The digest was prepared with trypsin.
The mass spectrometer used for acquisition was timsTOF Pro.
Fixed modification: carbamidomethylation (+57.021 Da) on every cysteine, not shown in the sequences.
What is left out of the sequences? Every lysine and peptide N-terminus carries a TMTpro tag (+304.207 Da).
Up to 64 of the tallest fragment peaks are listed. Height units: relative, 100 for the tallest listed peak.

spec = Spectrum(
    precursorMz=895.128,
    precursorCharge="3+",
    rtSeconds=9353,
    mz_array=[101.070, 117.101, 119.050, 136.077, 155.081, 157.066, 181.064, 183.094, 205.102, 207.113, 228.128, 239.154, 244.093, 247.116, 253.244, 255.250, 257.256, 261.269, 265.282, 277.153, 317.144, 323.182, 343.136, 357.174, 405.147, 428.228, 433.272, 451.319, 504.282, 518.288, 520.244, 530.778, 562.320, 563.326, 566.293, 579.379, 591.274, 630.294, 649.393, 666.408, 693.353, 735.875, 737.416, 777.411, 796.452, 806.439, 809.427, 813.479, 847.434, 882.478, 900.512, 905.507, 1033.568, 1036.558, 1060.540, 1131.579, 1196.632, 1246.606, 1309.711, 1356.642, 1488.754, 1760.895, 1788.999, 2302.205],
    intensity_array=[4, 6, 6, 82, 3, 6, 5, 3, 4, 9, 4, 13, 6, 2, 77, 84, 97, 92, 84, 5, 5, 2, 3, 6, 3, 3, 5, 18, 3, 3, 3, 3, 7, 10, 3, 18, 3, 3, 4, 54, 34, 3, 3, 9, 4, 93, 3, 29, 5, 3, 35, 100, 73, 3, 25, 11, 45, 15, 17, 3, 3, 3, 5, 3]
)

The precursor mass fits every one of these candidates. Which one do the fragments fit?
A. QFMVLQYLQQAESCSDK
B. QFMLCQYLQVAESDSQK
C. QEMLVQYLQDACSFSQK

Choose C, QEMLVQYLQDACSFSQK. The number of matched b and y ions is 3 for A, 4 for B and 18 for C.

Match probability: 0.99
Identified fragments:
| m/z | ion |
|---|---|
| 101.070 | immonium Q |
| 136.077 | immonium Y |
| 244.093 | internal QD |
| 277.153 | internal YL |
| 357.174 | internal LQD |
| 433.272 | b1 |
| 451.319 | y1 |
| 504.282 | internal LVQY |
| 520.244 | internal YLQD |
| 530.778 | y6++ |
| 562.320 | b2 |
| 566.293 | y7++ |
| 579.379 | y2 |
| 666.408 | y3 |
| 693.353 | b3 |
| 796.452 | y4-NH3 |
| 806.439 | b4 |
| 813.479 | y4 |
| 900.512 | y5 |
| 905.507 | b5 |
| 1033.568 | b6 |
| 1060.540 | y6 |
| 1131.579 | y7 |
| 1196.632 | b7 |
| 1246.606 | y8 |
| 1309.711 | b8 |
| 1356.642 | y9-H2O |